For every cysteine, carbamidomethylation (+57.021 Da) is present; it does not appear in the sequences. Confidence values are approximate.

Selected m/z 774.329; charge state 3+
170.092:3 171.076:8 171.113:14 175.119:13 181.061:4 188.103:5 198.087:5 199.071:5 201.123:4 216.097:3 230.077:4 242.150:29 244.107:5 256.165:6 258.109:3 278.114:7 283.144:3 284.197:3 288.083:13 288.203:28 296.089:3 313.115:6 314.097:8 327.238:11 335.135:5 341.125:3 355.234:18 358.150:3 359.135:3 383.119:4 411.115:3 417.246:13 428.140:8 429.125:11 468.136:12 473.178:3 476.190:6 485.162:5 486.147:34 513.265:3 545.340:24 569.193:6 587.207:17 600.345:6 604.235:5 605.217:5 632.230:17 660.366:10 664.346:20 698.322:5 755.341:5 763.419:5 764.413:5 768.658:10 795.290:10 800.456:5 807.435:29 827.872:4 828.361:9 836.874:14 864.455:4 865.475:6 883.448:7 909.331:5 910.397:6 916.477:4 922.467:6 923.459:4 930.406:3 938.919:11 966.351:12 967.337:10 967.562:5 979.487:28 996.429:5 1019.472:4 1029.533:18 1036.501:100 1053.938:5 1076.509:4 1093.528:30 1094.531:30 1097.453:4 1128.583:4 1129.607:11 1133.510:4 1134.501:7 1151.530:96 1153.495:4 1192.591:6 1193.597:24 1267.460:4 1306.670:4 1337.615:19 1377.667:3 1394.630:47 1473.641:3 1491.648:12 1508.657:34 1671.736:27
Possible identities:
  QSDDGFYNGWDGGDFDKELR (99%)
Elemental formula: C101H137N27O37
Calculated monoisotopic mass: 2319.9669 Da
Share of listed intensity explained: 58%
Backbone bonds with an ion: 14 of 19
Order not fixed by the main ion series: Q1-S2, D3-F6, Y7-N8
Peak identities: 1036.501 = y9+ | 1151.530 = y10+ | 1394.630 = y12+ | 486.147 = b5-NH3+ | 807.435 = y6+ | 979.487 = y8+ | 288.203 = y2+ | 1671.736 = y14+ | 545.340 = y4+ | 1337.615 = y11+ | 632.230 = b6-H2O+ | 175.119 = y1+ | 417.246 = y3+ | 288.083 = internal DDG | 1491.648 = y13-NH3+ | 966.351 = b9-H2O+ | 429.125 = b4-NH3+ | 795.290 = b7-H2O+ | 768.658 = parent-NH3+++ | 967.337 = b9-NH3+ | 660.366 = y5+ | 314.097 = b3-NH3+ | 428.140 = b4-H2O+ | 278.114 = internal YN | 1134.501 = y10-NH3+ | 922.467 = y7+ | 313.115 = b3-H2O+ | 485.162 = b5-H2O+ | 188.103 = a2+ | 199.071 = b2-NH3+ | 244.107 = internal GW | 909.331 = b8-H2O+ | 335.135 = internal YNG | 198.087 = b2-H2O+ | 230.077 = internal DGG | 1133.510 = y10-H2O+ | 1019.472 = y9-NH3+ | 1267.460 = b11-H2O+ | 358.150 = internal NGW | 216.097 = b2+ | 359.135 = internal GWD | 473.178 = internal NGWD
Probably co-isolated: VAALVNDTVGTLM[Oxidation]AR, charge 2, m/z 773.92; its peaks: 171.113 = b2+ | 242.150 = b3+ | 355.234 = b4+ | 664.346 = y6+ | 864.455 = y8+ | 1093.528 = y10+ | 1192.591 = y11+

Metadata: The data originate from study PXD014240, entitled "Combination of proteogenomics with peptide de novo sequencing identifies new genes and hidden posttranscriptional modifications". Sample species: Sordaria macrospora. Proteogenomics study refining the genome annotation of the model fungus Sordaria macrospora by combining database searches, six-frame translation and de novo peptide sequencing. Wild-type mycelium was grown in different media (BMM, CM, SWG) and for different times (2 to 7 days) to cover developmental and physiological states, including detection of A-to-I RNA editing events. Recorded for this sample: strain: R19027 (wild type); genotype: wild type; genome: PRJNA391581; material: mycelium; time: 7 days; medium: BMM liquid medium; method: trypsin digestion, pH 8. Cleaved with trypsin.